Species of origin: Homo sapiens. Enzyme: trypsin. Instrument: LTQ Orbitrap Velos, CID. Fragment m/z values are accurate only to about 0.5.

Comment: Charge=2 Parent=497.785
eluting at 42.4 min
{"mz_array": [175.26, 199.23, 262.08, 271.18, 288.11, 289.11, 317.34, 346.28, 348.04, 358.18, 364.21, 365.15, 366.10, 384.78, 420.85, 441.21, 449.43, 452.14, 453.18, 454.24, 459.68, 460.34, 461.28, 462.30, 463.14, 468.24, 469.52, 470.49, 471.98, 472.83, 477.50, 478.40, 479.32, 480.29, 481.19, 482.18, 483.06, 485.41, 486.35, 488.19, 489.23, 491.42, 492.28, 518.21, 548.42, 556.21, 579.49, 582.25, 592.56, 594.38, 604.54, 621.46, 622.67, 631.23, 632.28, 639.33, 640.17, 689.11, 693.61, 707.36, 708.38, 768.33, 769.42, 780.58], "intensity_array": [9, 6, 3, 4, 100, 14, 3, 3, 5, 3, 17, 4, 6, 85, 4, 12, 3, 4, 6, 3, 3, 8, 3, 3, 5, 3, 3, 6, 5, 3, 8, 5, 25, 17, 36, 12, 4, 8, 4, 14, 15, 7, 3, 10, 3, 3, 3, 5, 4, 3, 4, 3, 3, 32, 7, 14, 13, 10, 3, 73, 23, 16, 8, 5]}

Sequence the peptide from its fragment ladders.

Precursor at m/z 497.785 and 2+, hence neutral mass 993.555 Da.

From a start of water plus a proton (19.018), the y ions read from the C-terminal end:
y1 175.26: +156.24 = R
y2 288.11: +112.85 = L/I
y4 518.21: +230.10 = a gap consistent with D + D, or E + T, or M + V
y5 631.23: +113.02 = L/I
y6 768.33: +137.10 = H
Difference between MH+ and the last y ion: 226.23 = a gap consistent with E + P, or L/I + L/I

b series, reading in from the N-terminus, initial value a proton (1.007):
b(n) 364.21: +363.20 = an unread stretch
b(n) 707.36: +343.15 = an unread stretch
From the last b ion to the whole peptide (MH+ - H2O): 269.19 = a gap consistent with L/I + R

Partial sequence: (226.23 Da)HL(230.10 Da)LR. Leu and Ile weigh the same, so both are written L.

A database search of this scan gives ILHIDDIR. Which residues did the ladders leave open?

226.23: IL, 226.168 by calculation
230.10: DD, 230.054 by calculation
Calculated mass 993.561 Da; observed 993.555 Da.

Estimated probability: 99%
Interpreted peaks:
  175.26 y1
  199.23 a2
  271.18 y2-NH3
  288.11 y2
  346.28 b3-H2O
  364.21 b3
  365.15 b3 13C
  384.78 y6++
  441.21 y7++
  518.21 y4
  631.23 y5
  632.28 y5 13C
  707.36 b6
  708.38 b6 13C
  768.33 y6
  769.42 y6 13C